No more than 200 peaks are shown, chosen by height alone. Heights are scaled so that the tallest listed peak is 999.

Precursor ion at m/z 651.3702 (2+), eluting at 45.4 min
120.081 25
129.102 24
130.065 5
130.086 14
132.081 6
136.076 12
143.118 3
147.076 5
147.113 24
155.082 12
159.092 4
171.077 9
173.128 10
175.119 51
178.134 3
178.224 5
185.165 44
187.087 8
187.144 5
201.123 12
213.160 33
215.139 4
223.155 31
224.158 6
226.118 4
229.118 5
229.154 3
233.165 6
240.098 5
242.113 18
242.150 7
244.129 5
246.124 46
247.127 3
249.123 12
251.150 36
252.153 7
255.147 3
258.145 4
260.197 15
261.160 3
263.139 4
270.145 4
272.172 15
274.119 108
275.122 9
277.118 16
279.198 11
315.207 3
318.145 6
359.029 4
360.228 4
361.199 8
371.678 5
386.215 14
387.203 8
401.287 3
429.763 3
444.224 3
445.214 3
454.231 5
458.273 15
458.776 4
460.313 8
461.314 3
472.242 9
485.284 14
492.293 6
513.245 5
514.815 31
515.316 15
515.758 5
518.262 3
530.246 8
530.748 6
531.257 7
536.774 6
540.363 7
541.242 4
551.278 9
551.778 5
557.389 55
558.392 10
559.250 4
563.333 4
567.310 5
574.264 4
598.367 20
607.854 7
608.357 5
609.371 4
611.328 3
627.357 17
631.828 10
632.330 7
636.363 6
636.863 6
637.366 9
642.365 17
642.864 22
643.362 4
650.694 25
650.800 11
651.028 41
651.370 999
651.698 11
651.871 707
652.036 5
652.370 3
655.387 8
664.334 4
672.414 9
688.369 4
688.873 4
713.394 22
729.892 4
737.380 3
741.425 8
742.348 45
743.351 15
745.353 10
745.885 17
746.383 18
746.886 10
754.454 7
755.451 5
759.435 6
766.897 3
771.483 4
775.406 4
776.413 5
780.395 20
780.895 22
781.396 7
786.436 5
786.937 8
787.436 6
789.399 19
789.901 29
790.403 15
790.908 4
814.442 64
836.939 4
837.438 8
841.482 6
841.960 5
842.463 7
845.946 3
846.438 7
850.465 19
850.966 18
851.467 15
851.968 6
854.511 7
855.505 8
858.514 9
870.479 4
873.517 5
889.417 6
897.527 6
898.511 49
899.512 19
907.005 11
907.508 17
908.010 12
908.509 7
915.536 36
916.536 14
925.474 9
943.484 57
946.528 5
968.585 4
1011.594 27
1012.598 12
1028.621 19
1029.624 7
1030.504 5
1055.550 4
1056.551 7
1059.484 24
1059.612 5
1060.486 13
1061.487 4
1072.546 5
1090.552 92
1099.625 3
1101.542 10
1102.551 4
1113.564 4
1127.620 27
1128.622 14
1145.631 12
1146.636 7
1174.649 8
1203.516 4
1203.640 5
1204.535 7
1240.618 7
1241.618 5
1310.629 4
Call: SWIGSVDILRR
Chance of being right: 99%
Close rivals: none close
PTMs: none | Explained intensity: 60% | Protein: Protein-glutamine gamma-glutamyltransferase 2 (TGM2, P21980) | Position in protein: 253-263 | Measured neutral mass: 1300.726 Da | Stretches of unproven order: I8-R10
Ion assignments: imm W 159.092 | y1 175.119 | int GSV-H2O 226.118 | int GSV 244.129 | a2 246.124 | a2 iso1 247.127 | int IGS 258.145 | b2 274.119 | b2 iso1 275.122 | b3 387.203 | y7(2+) 429.763 | b4 444.224 | y8(2+) 458.273 | y8(2+) iso1 458.776 | b5-H2O 513.245 | y9(2+) 514.815 | y9(2+) iso1 515.316 | b5 531.257 | y4-NH3 540.363 | y4 557.389 | y4 iso1 558.392 | y10(2+) 607.854 | y10(2+) iso1 608.357 | precursor-H2O(2+) 642.365 | precursor-H2O(2+) iso1 642.864 | precursor-H2O(2+) iso2 643.362 | precursor(2+) 651.370 | precursor(2+) iso1 651.871 | precursor(2+) iso2 652.370 | y5-NH3 655.387 | y5 672.414 | b7 745.353 | y6-NH3 754.454 | y6-NH3 iso1 755.451 | y6 771.483 | y7-NH3 841.482 | y7 858.514 | y8-H2O 897.527 | y8-NH3 898.511 | y8-NH3 iso1 899.512 | y8 915.536 | y8 iso1 916.536 | y9-NH3 1011.594 | y9-NH3 iso1 1012.598 | y9 1028.621 | y9 iso1 1029.624 | a10 1099.625 | b10 1127.620 | b10 iso1 1128.622

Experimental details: Sample source (organism): Homo sapiens. The study characterizes the extracellular matrix of primary liver cancers (hepatocellular carcinoma and cholangiocarcinoma) by decellularizing tumor and adjacent liver tissue and profiling the matrix proteome, alongside mechanical testing. Tumor and adjacent non-tumor matrix scaffolds from patients were analyzed by label-free proteomics, some with repeat injections. Digested with trypsin. The measurements used Orbitrap Fusion Lumos as the mass spectrometer and HCD for fragmentation.